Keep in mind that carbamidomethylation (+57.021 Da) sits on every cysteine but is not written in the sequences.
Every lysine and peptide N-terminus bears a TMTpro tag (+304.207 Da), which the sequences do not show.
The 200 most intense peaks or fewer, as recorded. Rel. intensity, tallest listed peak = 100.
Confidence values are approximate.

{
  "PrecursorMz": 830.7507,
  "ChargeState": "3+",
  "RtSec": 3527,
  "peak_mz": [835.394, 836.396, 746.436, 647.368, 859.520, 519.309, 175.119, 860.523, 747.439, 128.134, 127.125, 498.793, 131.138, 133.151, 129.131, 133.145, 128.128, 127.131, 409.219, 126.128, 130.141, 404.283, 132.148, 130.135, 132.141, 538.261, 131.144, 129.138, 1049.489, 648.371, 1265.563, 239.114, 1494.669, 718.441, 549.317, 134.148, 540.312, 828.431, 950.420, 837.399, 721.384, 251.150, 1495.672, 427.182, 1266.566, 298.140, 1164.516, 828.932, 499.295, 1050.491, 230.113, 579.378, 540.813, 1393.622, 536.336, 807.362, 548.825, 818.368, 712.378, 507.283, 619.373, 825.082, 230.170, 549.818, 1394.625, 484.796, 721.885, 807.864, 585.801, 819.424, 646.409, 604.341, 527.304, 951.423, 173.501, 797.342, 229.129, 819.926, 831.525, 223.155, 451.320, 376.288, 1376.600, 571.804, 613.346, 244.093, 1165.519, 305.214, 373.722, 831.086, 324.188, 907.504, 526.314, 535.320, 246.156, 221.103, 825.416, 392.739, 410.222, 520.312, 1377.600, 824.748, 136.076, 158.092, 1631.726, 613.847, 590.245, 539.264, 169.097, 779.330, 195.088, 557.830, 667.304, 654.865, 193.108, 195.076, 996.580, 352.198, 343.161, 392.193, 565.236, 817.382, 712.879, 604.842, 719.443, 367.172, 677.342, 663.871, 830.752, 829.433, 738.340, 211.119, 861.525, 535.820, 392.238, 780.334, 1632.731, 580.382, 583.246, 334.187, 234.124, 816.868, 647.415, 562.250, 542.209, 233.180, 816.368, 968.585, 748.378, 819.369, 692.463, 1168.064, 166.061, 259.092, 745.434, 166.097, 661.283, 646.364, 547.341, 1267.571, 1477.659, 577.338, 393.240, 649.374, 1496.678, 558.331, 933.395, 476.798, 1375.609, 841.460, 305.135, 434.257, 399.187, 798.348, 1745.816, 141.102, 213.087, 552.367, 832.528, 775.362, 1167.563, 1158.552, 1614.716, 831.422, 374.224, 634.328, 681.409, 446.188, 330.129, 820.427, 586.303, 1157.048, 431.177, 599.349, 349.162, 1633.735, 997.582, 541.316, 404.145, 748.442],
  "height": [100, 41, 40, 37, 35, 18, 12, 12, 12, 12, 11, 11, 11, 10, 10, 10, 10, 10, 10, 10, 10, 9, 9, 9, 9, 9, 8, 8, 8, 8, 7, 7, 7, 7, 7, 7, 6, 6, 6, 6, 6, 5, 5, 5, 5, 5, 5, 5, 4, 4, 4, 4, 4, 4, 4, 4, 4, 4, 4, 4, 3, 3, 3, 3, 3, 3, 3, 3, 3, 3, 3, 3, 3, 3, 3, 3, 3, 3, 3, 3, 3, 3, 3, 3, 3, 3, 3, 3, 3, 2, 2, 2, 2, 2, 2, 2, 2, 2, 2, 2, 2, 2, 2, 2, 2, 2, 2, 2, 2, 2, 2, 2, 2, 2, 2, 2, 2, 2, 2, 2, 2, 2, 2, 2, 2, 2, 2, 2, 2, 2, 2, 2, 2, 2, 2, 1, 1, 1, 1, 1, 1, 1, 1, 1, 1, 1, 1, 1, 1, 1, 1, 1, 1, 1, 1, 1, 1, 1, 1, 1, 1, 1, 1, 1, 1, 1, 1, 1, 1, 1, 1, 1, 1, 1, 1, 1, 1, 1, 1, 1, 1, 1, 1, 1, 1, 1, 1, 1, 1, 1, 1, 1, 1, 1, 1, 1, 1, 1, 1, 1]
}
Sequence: VDQVLHTQTDVDPAEEYAR
Assignment confidence: 0.99
Mods: only the fixed ones; Chemical formula: C101[13C]7H169N27[15N]2O38; Calculated mass: 2489.2359 Da; Bond coverage: 18 of 18; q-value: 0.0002; From protein: Thimet oligopeptidase (Thop1, P24155); Protein positions: 560-578; Protein's organism: Rattus norvegicus; Measured neutral mass: 2489.230 Da
Assigned peaks: 126.128 reporter ion, 127.125 reporter ion, 127.131 reporter ion, 128.128 reporter ion, 128.134 reporter ion, 129.131 reporter ion, 129.138 reporter ion, 130.135 reporter ion, 130.141 reporter ion, 131.138 reporter ion, 131.144 reporter ion, 132.141 reporter ion, 132.148 reporter ion, 133.145 reporter ion, 133.151 reporter ion, 134.148 reporter ion, 136.076 Imm-Y, 141.102 int PA-CO, 158.092 y1-NH3, 169.097 int PA, 175.119 y1, 211.119 int HT-CO, 213.087 int DP, 221.103 int HT-H2O, 223.155 int LH-CO, 229.129 y2-NH3, 230.113 int TQ, 239.114 int HT, 244.093 int DQ, 246.156 y2, 251.150 int LH, 259.092 int EE, 298.140 int PAE, 305.214 tag ion, 330.129 int DVD, 334.187 int LHT-H2O, 343.161 int DQV, 349.162 int HTQ-H2O, 352.198 int LHT, 367.172 int HTQ, 376.288 a1, 392.193 y3-NH3, 404.283 b1, 409.219 y3, 410.222 y3 13C, 427.182 int DVDP, 431.177 int TDVD, 446.188 int TQTD, 498.793 b6^2, 499.295 b6^2 13C, 519.309 b2, 520.312 b2 13C, 538.261 y4, 539.264 y4 13C, 540.312 b7-H2O^2, 540.813 b7-H2O^2 13C, 541.316 b7-H2O^2 13C2, 549.317 b7^2, 549.818 b7^2 13C, 590.245 int PAEEY, 604.341 b8-H2O^2, 604.842 b8-H2O^2 13C, 613.346 b8^2, 613.847 b8^2 13C, 619.373 a3, 647.368 b3, 648.371 b3 13C, 649.374 b3 13C2, 654.865 b9-H2O^2, 661.283 int PAEEYA, 663.871 b9^2, 667.304 y5, 712.378 b10-H2O^2, 712.879 b10-H2O^2 13C, 718.441 a4, 719.443 a4 13C, 721.384 b10^2, 721.885 b10^2 13C, 738.340 y6, 746.436 b4, 747.439 b4 13C, 748.442 b4 13C2, 807.362 y14-H2O^2, 807.864 y14-H2O^2 13C, 816.368 y14^2, 816.868 y14^2 13C, 817.382 y7-H2O, 818.368 y7-NH3, 819.369 y7-NH3 13C, 819.424 b12-H2O^2, 819.926 b12-H2O^2 13C, 820.427 b12-H2O^2 13C2, 824.748 prec-H2O^3, 825.082 prec-H2O^3 13C, 825.416 prec-H2O^3 13C2, 828.431 b12^2, 828.932 b12^2 13C, 829.433 b12^2 13C2, 830.752 prec^3, 831.086 prec^3 13C, 831.422 prec^3 13C2, 831.525 a5, 832.528 a5 13C, 835.394 y7, 836.396 y7 13C, 837.399 y7 13C2, 859.520 b5, 860.523 b5 13C, 861.525 b5 13C2, 933.395 y8-NH3, 950.420 y8, 951.423 y8 13C, 968.585 a6, 996.580 b6, 997.582 b6 13C, 1049.489 y9, 1050.491 y9 13C, 1164.516 y10, 1165.519 y10 13C, 1265.563 y11, 1266.566 y11 13C, 1267.571 y11 13C2, 1375.609 y12-H2O, 1376.600 y12-NH3, 1377.600 y12-NH3 13C, 1393.622 y12, 1394.625 y12 13C, 1494.669 y13, 1495.672 y13 13C, 1496.678 y13 13C2, 1631.726 y14, 1632.731 y14 13C, 1633.735 y14 13C2

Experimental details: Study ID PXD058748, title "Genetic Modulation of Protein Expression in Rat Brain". Organism(s): Rattus norvegicus. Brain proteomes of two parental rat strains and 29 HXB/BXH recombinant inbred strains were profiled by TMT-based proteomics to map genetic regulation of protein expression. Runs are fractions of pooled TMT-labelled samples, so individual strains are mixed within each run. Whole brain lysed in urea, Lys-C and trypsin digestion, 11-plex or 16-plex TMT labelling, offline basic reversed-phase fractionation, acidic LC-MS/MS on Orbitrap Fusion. Recorded for this sample: material: whole brain. Protease: trypsin. Which instrument and fragmentation? Orbitrap Fusion and HCD.